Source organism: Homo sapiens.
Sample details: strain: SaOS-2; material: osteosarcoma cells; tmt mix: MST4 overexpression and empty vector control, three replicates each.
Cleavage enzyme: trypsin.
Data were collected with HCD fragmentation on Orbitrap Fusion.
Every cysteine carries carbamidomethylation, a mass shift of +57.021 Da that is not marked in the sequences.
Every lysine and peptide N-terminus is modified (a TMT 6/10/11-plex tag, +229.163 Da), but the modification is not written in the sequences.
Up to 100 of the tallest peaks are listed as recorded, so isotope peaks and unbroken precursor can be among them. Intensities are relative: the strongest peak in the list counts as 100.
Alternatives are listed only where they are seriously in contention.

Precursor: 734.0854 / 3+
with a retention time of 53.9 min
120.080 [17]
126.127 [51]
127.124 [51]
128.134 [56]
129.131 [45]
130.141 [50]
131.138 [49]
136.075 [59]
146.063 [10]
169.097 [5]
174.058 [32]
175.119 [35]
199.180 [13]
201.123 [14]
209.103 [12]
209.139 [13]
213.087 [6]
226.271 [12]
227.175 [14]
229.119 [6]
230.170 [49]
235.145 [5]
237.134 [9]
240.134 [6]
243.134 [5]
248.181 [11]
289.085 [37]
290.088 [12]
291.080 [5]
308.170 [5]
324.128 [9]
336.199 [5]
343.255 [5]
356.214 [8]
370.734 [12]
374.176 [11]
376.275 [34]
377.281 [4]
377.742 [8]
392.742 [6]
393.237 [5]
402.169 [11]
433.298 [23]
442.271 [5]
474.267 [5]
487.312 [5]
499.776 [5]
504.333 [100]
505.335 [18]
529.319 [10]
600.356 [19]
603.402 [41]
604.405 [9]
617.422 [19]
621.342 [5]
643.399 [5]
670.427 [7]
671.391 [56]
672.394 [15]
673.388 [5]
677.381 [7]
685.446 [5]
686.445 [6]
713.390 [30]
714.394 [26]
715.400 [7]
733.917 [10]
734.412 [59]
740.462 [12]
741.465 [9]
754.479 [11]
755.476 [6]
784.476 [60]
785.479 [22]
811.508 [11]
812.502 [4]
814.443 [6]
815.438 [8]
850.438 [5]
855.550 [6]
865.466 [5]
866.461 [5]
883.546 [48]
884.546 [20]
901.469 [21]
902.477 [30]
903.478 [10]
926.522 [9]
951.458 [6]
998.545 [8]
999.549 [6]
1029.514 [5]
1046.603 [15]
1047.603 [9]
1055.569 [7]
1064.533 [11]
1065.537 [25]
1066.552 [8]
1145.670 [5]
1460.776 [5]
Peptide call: GLEAALVYVEN[+0.9840]AHVAGK
P(correct): 0.99
Other candidates: -
Mods: deamidation on N11
Formula: C94[13C]8H164N22[15N]2O29
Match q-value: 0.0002
Neutral mass: 2199.234 Da
Ions assigned: y3 at 504.333; b6 at 784.476; imm(Y) at 136.075; b5 at 671.391; reporter ion at 128.134; reporter ion at 126.127; reporter ion at 127.124; reporter ion at 130.141; reporter ion at 131.138; cleaved tag at 230.170; b7 at 883.546; reporter ion at 129.131; y4 at 603.402; y1 at 376.275; y2 at 433.298; b6 iso1 at 785.479; b7 iso1 at 884.546; b4 at 600.356; y3 iso1 at 505.335; b8 at 1046.603; b5 iso1 at 672.394; internal VE-CO at 201.123; internal HV-CO at 209.139; y5 at 740.462; y5++ at 370.734; internal AH at 209.103; y6 at 811.508; b3 at 529.319; y4 iso1 at 604.405; y7 at 926.522; y5 iso1 at 741.465; internal HV at 237.134; internal N[+0.9840]AH at 324.128; b8 iso1 at 1047.603; y8 at 1055.569; internal VE at 229.119; a7 at 855.550; a5 at 643.399; b9 at 1145.670; y3-NH3 at 487.312; b12 at 1460.776; internal AHV at 308.170; internal LE at 243.134; y1 iso1 at 377.281